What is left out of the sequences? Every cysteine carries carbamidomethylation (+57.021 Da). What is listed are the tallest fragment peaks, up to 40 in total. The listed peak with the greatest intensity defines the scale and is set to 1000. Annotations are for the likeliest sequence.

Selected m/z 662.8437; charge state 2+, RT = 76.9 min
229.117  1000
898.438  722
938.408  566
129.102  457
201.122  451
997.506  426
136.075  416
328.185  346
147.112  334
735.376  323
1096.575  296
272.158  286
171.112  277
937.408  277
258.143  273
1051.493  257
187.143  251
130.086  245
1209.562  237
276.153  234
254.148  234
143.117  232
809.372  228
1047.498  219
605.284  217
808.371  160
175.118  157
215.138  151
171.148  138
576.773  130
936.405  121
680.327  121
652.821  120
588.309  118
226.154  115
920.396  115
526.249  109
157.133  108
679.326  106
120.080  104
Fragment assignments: 175.118 y1 +R, 588.309 y5, 735.376 y6 +F, 898.438 y7 +Y, 997.506 y8 +V, 1096.575 y9 +V, 229.117 b2 +VE, 328.185 b3 +V, 201.122 a2, 143.117 internal-GL-CO, 171.112 internal-GL, 120.080 F immonium, 136.075 Y immonium
Leading candidate: VEVVYFENGLR, probability 0.99
Modifications: none
Formula: C61H93N15O18
Precursor error: -7.1 ppm
Bond coverage: 6 of 10
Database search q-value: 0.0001
Residues the ladder does not order: V1-E2, E7-L10

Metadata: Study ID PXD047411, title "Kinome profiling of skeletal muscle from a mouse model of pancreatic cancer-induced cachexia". Sample species: Mus musculus. Digestion protease: trypsin. For these measurements the instrument was Q Exactive HF and fragmentation was done by HCD.